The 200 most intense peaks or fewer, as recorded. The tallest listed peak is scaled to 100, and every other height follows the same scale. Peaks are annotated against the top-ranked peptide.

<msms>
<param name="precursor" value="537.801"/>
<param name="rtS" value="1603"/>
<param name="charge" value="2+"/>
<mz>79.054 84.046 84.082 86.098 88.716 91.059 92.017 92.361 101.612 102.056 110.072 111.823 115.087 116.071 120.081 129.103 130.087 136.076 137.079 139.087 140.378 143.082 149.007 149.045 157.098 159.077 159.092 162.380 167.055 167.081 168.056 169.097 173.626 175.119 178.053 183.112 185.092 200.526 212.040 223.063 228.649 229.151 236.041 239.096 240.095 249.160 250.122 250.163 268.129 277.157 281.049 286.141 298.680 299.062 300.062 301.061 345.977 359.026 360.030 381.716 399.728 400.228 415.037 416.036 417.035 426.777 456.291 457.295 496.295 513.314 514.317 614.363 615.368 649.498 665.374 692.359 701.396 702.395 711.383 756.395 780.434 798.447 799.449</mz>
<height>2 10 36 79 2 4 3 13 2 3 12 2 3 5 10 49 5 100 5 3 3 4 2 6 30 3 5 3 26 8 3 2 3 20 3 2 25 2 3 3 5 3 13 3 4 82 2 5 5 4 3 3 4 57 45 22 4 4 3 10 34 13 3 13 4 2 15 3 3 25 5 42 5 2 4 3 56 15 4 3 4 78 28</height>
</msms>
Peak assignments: y1 at 175.119, y4 at 456.291, y5 at 513.314, y6 at 614.363, y7 at 701.396, y8 at 798.447, y8^2+ at 399.728, b2 at 277.157, y6-18^2+ at 298.680, y8-18 at 780.434, a2 at 249.160, PS-28 internal at 157.098, TG internal at 159.077, PS-18 internal at 167.081, PS internal at 185.092, PST-18 internal at 268.129, PST internal at 286.141, imm L/I at 86.098, imm Y at 136.076, imm Y isotope at 137.079, a2 isotope at 250.163, y8^2+ isotope at 400.228, y4 isotope at 457.295, y5 isotope at 514.317, y6 isotope at 615.368, y7 isotope at 702.395, y8 isotope at 799.449
Call: YIPSTGPLAR (prob. 0.99)
Modifications: none | Intensity explained: 60% | Bond coverage: 6 of 9 | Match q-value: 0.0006 | Protein match: 60S ribosomal protein L10 (RL10, C0H7L1) | Taxon: Salmo salar | Order not shown by the fragments: Y1-I2, P7-A9

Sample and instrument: The sample originates from Salmo salar. Peptides were produced with trypsin as the protease. Instrument and fragmentation method: Q Exactive, HCD.